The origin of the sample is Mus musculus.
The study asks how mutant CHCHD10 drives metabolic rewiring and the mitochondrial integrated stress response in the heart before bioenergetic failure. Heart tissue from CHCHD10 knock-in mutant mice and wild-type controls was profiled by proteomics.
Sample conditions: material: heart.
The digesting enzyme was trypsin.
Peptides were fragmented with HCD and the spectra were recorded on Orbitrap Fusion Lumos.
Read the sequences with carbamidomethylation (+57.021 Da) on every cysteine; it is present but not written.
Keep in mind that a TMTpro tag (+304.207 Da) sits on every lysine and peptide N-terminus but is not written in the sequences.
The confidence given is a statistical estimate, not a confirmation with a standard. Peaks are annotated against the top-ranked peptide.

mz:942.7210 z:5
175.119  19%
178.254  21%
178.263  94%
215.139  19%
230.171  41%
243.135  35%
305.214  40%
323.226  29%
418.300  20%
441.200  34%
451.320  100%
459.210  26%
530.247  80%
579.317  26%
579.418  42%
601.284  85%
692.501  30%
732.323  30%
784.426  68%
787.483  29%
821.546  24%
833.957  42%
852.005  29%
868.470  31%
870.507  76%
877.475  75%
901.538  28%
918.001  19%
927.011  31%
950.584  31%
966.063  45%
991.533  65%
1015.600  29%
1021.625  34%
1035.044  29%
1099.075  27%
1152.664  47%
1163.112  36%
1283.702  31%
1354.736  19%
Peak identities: 175.119 (y1 +R) | 870.507 (y8) | 787.483 (y12^2+) | 852.005 (y13^2+ +E) | 901.538 (y14^2+ +V) | 966.063 (y15^2+ +E) | 1015.600 (y16^2+ +V) | 418.300 (b1 +L) | 784.426 (b10^2+) | 833.957 (b11^2+ +V) | 877.475 (b12^2+ +S) | 927.011 (b13^2+ +V) | 991.533 (b14^2+ +E) | 1035.044 (b15^2+ +S) | 1099.075 (b16^2+ +Q) | 1163.112 (b17^2+ +Q) | 868.470 (b12-H2O^2+) | 918.001 (b13-H2O^2+) | 215.139 (internal-LT) | 243.135 (internal-EL) | 305.214 (cleaved tag)
Suggested sequence: LHEEELRDLQVSVESQQVQQVEVEATVKPELTAALR - 90%
PTMs: only the fixed ones
Molecular formula: C192[13C]14H344N52[15N]4O68
Precursor error: +3.3 ppm
Bonds covered: 16 of 35
Precursor neutral mass: 4708.569 Da
Residues whose order the peaks leave open: H2-Q10, V18-Q20, A25-K28, P29-L35